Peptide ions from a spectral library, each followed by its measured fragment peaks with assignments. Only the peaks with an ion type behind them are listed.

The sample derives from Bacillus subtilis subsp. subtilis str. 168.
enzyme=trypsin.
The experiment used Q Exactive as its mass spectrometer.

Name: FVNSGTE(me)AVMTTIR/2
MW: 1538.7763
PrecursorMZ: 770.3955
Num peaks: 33
120.081 96 imm(F)
158.093 1 y1-NH3
159.077 1 internal-GT
174.087 9 internal-NS-CO
175.119 15 y1
184.072 3 internal-NS-H2O
202.082 18 internal-NS
214.119 5 internal-VN
215.140 1 internal-TI
219.149 100 a2
228.099 2 internal-SGT-H2O
241.095 2 internal-NSG-H2O
246.110 2 internal-SGT
247.144 35 b2
259.104 6 internal-NSG
288.203 4 y2
360.153 3 internal-NSGT
361.188 13 b3
389.251 7 y3
403.198 2 internal-AVMT
448.220 2 b4
490.299 15 y4
588.277 1 b6-H2O
621.340 31 y5
720.409 27 y6
791.446 41 y7
934.503 36 y8
1035.551 23 y9
1074.567 4 y10-H2O
1092.573 44 y10
1179.605 38 y11
1275.632 17 y12-H2O
1293.647 62 y12
ID confidence: 90%